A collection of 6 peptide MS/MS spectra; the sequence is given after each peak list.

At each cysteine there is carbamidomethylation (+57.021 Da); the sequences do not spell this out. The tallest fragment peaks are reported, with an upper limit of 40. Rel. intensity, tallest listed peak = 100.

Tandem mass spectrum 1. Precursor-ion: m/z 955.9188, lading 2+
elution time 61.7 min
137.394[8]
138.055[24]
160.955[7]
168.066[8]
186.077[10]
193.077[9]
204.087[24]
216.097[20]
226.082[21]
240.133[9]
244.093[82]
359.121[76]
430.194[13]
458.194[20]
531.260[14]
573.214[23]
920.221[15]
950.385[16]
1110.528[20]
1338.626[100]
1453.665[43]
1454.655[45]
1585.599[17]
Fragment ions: 216.10 a2, 226.08 b2-H2O, 244.09 b2, 359.12 b3, 430.19 a4, 458.19 b4, 573.21 b5, 1110.53 y10, 1338.63 y12, 1453.67 y13
Proposed sequence: NEDVDPMAASAEYELEK, probability 90%

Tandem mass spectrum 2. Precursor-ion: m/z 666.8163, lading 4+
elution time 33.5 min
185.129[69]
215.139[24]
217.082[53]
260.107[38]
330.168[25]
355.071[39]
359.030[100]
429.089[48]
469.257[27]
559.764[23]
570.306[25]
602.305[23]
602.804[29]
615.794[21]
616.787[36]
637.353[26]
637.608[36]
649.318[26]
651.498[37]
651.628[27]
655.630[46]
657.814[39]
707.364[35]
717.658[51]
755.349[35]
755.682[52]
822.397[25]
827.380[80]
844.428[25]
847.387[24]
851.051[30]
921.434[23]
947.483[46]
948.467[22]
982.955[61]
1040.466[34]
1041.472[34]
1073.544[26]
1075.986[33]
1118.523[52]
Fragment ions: 185.13 b2, 330.17 int. SEL, 559.76 y9++, 655.63 y16+++, 717.66 y18+++, 755.35 y19+++, 755.68 y19+++ iso1, 822.40 b15++, 827.38 y21+++, 851.05 y22+++, 982.96 y16++, 1040.47 y17++, 1075.99 y18++, 1118.52 y9
Proposed sequence: LASELADPDRPHEDPTEEEKEEK, probability 90%

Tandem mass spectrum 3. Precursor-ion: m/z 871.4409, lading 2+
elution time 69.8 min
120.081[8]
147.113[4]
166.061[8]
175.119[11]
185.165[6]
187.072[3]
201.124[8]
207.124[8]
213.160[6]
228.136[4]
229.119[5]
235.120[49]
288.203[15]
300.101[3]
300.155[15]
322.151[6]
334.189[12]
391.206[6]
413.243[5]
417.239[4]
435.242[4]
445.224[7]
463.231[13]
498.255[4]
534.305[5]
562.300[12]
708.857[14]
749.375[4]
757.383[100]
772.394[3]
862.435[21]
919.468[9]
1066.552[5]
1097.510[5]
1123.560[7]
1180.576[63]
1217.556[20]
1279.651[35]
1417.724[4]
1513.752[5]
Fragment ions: 120.08 immonium F, 175.12 y1, 201.12 a2, 207.12 int. PH-CO, 229.12 b2, 235.12 int. PH, 288.20 y2, 334.19 int. VPH, 445.22 b4-H2O, 463.23 b4, 534.31 a5, 562.30 b5, 708.86 y13++, 757.38 y14++, 919.47 y8, 1123.56 y10, 1180.58 y11, 1279.65 y12, 1513.75 y14
Proposed sequence: EVPHVGGFGCTLAELR, probability 99%

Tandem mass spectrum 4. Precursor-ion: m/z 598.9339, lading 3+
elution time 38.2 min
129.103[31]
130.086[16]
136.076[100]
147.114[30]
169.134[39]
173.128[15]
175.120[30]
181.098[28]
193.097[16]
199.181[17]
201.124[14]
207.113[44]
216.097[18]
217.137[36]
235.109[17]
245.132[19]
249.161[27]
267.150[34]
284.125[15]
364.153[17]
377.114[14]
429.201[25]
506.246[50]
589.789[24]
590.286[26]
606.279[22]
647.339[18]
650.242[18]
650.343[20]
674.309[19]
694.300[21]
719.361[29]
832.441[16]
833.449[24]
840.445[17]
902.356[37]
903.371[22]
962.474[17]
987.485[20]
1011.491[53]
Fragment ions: 136.08 immonium Y, 175.12 y1, 217.14 a2, 245.13 b2, 284.13 int. PGE, 377.11 int. CTD, 506.25 y9++, 694.30 y12++, 1011.49 y9
Proposed sequence: IMYCTDPGEVEHSTR, probability 90%

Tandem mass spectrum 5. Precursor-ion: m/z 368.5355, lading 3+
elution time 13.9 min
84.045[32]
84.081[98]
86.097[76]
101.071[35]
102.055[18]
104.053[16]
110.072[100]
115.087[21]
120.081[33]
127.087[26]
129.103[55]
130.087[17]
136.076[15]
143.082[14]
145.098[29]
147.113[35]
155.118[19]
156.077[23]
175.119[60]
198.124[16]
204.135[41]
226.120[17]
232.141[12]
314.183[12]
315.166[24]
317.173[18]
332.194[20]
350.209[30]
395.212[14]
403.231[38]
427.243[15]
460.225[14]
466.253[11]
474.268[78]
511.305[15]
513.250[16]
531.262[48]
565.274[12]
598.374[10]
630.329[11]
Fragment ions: 84.05 immonium E-H2O, 84.08 immonium K-NH3, 101.07 immonium Q, 102.06 immonium E, 104.05 immonium M, 129.10 y1-H2O, 130.09 y1-NH3, 147.11 y1, 204.14 y2, 314.18 y3-H2O, 315.17 y3-NH3, 332.19 y3, 403.23 y4, 460.23 b4, 474.27 y5, 513.25 b5-H2O, 531.26 b5, 630.33 b6
Proposed sequence: KAMEAVAAQGK, probability 99%

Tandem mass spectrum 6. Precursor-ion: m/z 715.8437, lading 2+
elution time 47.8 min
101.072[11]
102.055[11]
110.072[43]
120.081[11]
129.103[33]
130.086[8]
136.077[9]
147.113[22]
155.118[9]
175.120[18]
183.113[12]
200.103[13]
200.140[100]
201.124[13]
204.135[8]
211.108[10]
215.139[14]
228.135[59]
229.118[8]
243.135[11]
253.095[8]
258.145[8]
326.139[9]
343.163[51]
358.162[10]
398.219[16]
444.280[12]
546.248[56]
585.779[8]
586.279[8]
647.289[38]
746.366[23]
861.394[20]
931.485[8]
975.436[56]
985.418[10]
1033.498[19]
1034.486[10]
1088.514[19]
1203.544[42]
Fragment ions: 175.12 y1, 183.11 int. VT-H2O, 200.14 a2, 201.12 int. VT, 211.11 b2-NH3, 228.14 b2, 229.12 int. ID, 326.14 b3-NH3, 343.16 b3, 546.25 y4, 746.37 y6, 861.39 y7, 975.44 y8, 1088.51 y9, 1203.54 y10
Proposed sequence: NIDINDVTPNCR, probability 99%

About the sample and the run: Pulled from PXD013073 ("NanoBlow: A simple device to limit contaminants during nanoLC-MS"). The sample was prepared from Mus musculus. Proteolytic enzyme: trypsin. Instrument: Q Exactive, HCD.